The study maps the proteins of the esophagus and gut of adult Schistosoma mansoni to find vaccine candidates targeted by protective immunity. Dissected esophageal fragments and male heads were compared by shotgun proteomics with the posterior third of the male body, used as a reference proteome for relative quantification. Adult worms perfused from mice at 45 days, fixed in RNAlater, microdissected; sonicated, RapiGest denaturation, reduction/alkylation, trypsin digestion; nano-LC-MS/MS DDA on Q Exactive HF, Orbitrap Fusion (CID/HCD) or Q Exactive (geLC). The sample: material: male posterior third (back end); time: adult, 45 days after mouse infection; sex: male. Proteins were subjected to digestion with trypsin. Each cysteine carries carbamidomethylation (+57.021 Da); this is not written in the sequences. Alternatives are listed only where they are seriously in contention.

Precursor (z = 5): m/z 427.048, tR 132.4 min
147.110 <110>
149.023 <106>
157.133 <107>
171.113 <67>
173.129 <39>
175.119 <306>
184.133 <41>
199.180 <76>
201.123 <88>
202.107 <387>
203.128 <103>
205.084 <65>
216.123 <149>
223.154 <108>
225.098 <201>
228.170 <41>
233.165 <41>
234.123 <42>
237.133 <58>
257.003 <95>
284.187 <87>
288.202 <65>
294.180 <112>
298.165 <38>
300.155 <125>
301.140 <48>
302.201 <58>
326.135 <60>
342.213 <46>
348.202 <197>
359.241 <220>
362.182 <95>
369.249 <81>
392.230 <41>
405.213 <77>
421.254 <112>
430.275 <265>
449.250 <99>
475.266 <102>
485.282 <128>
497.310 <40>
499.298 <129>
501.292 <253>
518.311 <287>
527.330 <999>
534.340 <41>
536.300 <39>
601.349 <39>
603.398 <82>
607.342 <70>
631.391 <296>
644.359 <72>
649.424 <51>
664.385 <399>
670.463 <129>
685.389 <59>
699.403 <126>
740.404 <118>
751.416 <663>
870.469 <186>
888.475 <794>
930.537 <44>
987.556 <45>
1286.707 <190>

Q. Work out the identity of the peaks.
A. 175.119 = y1+ +R | 288.202 = y2+ +L | 359.241 = y3+ +A | 430.275 = y4+ +A | 527.330 = y5+ +P | 664.385 = y6+ +H | 751.416 = y7+ +S | 888.475 = y8+ +H | 987.556 = y9+ +V | 1286.707 = y12+ +ADL | 607.342 = y17+++ | 449.250 = b4+ | 342.213 = y3-NH3+ | 870.469 = y8-H2O+ | 294.180 = b3-H2O+ | 216.123 = b4-H2O++ | 601.349 = b6-H2O+ | 171.113 = a2+ | 421.254 = a4+ | 225.098 = internal-HS | 237.133 = internal-VH | 300.155 = internal-IAD | 348.202 = internal-PLH | 518.311 = internal-PLHIG | 631.391 = internal-PLHIGL

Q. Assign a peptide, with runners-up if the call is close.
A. TPLHIGLIADLVHSHPAALR
Reliability: firm, 99%
Could also be: nothing close

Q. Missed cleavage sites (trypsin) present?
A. None present.

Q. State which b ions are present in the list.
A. b4.